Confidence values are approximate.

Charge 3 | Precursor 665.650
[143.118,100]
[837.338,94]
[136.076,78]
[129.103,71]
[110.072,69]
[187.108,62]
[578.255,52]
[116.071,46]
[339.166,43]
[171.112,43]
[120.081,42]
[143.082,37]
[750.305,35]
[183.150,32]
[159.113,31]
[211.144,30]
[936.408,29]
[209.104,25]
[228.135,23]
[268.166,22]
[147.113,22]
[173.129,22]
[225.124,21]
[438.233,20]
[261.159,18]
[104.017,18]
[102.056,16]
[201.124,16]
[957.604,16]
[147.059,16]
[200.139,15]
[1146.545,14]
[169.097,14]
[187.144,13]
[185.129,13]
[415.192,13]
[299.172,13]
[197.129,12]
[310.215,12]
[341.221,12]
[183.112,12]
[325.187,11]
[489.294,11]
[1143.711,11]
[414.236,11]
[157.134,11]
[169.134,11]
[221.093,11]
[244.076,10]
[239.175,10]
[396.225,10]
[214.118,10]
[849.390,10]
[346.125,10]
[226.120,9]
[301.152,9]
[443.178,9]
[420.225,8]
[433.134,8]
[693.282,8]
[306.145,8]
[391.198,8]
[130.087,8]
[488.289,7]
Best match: GILGYSEEPLVSGDYNGN(-17.03)K (0.40) or GILGYSEEPLVSGDYN(-17.03)GNK (0.35)
The doubt is over which residue is modified.
Interpreted peaks, assuming the first: {"102.056": "E immonium", "129.103": "y1-H2O", "130.087": "y1-NH3", "136.076": "Y immonium", "143.118": "a2", "147.113": "y1", "171.112": "b2", "226.120": "y2-H2O", "301.152": "y3", "310.215": "int(PLV)", "341.221": "b4", "346.125": "int(SEE)", "415.192": "y4", "443.178": "int(SEEP)", "578.255": "y5", "693.282": "y6", "750.305": "y7", "837.338": "y8", "849.390": "b8", "936.408": "y9", "1146.545": "y11"}

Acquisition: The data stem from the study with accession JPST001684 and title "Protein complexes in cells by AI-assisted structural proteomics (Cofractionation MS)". Sample species: Bacillus subtilis subsp. subtilis str. 168. Recorded for this sample: strain: 168. Peptides were produced with trypsin as the protease. Measured on Q Exactive.